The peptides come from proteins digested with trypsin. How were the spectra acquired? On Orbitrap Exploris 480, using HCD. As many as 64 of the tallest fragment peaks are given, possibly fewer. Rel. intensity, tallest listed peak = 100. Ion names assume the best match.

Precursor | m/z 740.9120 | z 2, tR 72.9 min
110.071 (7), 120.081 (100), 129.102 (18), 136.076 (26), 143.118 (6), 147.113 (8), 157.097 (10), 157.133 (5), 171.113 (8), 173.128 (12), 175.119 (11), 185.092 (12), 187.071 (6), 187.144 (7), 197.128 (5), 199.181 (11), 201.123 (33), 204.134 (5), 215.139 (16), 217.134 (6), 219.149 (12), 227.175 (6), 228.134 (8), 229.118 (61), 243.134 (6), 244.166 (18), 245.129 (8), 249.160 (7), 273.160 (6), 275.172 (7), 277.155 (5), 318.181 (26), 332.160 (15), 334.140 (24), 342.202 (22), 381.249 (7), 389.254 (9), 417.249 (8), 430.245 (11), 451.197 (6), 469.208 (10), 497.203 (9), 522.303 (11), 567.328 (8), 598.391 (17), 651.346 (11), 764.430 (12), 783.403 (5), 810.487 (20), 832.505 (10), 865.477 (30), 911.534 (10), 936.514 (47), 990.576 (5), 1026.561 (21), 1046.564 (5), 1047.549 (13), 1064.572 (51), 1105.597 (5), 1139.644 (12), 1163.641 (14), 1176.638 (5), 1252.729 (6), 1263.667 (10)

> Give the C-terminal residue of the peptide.
Arginine, symbol R.

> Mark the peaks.
y1 +R	175.119
y4 +YAL	522.303
y5 +E	651.346
y6 +I	764.430
y7 +T	865.477
y8 +A	936.514
y9 +Q	1064.572
y10 +V	1163.641
b2 +LG	171.113
b3 +F	318.181
b4 +V	417.249
y9-H2O	1046.564
y9-NH3	1047.549
a2	143.118
a4	389.254
internal TI-CO	187.144
internal TI-H2O	197.128
internal TI	215.139
internal VQ	228.134
internal IE	243.134
imm. F	120.081
imm. Y	136.076

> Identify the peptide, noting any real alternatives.
#1 LGFVQATIEYALR: 0.99

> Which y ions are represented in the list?
y1, y4, y5, y6, y7, y8, y9 and y10.